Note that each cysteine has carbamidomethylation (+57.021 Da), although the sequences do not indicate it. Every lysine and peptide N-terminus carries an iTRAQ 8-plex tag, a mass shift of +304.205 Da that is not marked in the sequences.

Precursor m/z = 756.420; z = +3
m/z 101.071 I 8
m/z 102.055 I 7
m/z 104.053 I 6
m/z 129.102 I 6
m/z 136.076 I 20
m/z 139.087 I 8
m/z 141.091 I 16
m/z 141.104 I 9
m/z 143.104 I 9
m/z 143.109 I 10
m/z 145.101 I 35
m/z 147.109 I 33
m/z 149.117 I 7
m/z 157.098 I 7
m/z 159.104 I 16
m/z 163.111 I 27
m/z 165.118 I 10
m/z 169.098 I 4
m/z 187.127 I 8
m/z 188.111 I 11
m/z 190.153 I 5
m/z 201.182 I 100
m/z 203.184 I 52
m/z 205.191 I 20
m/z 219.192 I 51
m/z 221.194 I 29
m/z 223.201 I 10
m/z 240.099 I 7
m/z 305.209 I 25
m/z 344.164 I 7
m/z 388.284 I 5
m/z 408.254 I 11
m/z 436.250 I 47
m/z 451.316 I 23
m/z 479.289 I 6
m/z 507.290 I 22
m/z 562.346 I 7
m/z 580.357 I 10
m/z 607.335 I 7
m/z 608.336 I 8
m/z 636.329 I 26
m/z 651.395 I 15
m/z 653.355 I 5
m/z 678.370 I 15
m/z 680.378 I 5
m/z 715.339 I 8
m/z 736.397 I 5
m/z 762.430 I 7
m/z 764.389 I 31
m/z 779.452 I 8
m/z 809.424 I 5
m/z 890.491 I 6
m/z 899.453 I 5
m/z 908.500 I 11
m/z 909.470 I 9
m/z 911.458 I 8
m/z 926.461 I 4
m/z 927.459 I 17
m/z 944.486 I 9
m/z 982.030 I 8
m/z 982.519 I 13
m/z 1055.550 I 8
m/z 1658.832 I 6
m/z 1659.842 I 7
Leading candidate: MAEQYKEQAEK (prob. 99%)
PTMs: only the fixed ones | Formula: C78[13C]21H163N24[15N]3O30S | Explained intensity: 35% | Bond coverage: 10 of 10 | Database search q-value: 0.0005 | From protein: Myosin-11 (MYH11, A0A452E5B5) | Location: 1864-1874 | Species: Capra hircus | Order not fixed by the main ion series: none
Ions assigned:
ion	m/z
imm Q	101.071
imm E	102.055
imm M	104.053
imm Y	136.076
intact tag	305.209
a1	408.254
b1	436.250
y1	451.316
a2	479.289
b2	507.290
y2-H2O	562.346
y2	580.357
a3	608.336
b3	636.329
y3	651.395
b6 2+	680.378
a4	736.397
y4-NH3	762.430
b4	764.389
y4	779.452
y5-H2O	890.491
a5	899.453
y5	908.500
b5	927.459

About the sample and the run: Sample: Capra hircus. The sample: strain: Anhui white goat; material: ovary; itraq mix: prepubertal and pubertal ovaries. The protease used was trypsin. Mass spectrometer used: Q Exactive HF.